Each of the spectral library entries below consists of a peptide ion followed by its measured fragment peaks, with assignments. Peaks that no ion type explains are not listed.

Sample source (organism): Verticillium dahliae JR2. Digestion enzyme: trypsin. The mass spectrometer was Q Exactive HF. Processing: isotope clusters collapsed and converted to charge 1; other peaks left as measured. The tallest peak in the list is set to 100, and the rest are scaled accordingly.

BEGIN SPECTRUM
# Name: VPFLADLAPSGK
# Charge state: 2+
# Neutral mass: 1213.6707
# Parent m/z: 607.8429
# M/Z|relative abundance|ion
84.081|10|Imm-K-NH3
86.097|47|Imm-L/I
120.081|37|Imm-F
129.102|19|y(1)-H2O+
130.087|3|y(1)-NH3+
147.113|8|y(1)+
169.133|28|a(2)+
185.128|3|internal LA
186.124|5|y(2)-H2O+
187.108|3|y(2)-NH3+
197.129|38|b(2)+
201.123|12|internal DL-CO
204.134|11|y(2)+
217.134|48|internal PF-CO
229.118|9|internal DL
233.165|11|internal FL-CO
245.128|58|internal PF
261.157|6|internal FL
291.166|9|y(3)+
300.155|6|internal LAD
344.196|13|b(3)+
358.211|26|internal PFL
370.209|7|y(4)-H2O+
388.219|100|y(4)+
457.279|3|b(4)+
459.254|16|y(5)+
544.276|10|internal PFLAD
572.342|16|y(6)+
643.350|2|b(6)+
657.360|2|internal PFLADL
687.369|23|y(7)+
758.406|54|y(8)+
871.491|52|y(9)+
1018.556|34|y(10)+
1115.609|35|y(11)+
END SPECTRUM
How sure: almost certain

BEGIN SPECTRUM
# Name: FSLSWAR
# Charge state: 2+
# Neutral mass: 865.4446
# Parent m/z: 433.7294
# M/Z|relative abundance|ion
86.097|40|Imm-L/I
120.081|100|Imm-F
159.092|6|Imm-W
173.129|5|internal SL-CO
175.119|14|y(1)+
201.124|4|internal SL
207.113|27|a(2)+
217.098|5|b(2)-H2O+
229.130|2|y(2)-NH3+
235.108|12|b(2)+
246.156|2|y(2)+
330.183|2|b(3)-H2O+
519.268|31|y(4)+
632.351|36|y(5)+
701.370|2|y(6)-H2O+
719.382|27|y(6)+
END SPECTRUM
How sure: almost certain